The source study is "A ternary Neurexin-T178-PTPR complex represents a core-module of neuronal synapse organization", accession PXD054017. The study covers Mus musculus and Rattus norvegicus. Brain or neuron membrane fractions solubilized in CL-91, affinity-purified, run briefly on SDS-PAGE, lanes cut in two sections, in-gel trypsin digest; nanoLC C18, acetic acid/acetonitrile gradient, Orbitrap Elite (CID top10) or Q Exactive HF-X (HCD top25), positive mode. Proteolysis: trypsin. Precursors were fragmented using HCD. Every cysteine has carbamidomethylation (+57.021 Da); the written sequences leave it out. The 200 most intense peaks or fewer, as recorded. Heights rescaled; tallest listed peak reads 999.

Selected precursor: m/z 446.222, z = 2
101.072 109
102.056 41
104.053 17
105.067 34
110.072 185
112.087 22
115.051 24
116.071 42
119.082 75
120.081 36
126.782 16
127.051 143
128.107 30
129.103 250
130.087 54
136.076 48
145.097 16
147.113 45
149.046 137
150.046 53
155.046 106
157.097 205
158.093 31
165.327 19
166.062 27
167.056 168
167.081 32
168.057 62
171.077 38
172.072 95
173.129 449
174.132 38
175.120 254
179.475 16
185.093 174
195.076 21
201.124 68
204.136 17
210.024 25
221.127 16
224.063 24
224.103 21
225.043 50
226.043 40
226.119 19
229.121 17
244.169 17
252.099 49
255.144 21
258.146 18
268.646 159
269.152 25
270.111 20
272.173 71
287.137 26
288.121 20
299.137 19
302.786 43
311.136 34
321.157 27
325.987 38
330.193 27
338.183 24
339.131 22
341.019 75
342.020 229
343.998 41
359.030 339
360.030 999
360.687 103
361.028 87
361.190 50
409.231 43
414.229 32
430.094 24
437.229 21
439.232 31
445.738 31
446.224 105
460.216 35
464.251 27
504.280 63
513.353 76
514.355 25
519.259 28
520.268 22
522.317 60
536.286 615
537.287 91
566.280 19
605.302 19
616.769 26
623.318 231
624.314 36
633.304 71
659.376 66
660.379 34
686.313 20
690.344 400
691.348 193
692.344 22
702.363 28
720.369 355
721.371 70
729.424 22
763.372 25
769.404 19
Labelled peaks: 175.120 (y1 +R) | 338.183 (y2 +Y) | 439.232 (y3 +T) | 536.286 (y4 +P) | 268.646 (y4++) | 623.318 (y5 +S) | 720.369 (y6 +P) | 360.687 (y6++) | 172.072 (b2 +GN) | 158.093 (y1-NH3) | 321.157 (y2-NH3) | 519.259 (y4-NH3) | 605.302 (y5-H2O) | 702.363 (y6-H2O) | 155.046 (b2-NH3) | 252.099 (b3-NH3) | 339.131 (b4-NH3) | 446.224 (parent++) | 299.137 (internal NPS) | 112.087 (imm R-NH3) | 136.076 (imm Y) | 361.190 (y6++ 13C) | 537.287 (y4 13C) | 721.371 (y6 13C)
Suggested sequence: GNPSPTYR 99%
PTMs: none | Calculated mass: 890.4246 Da | Observed mass: 890.429 Da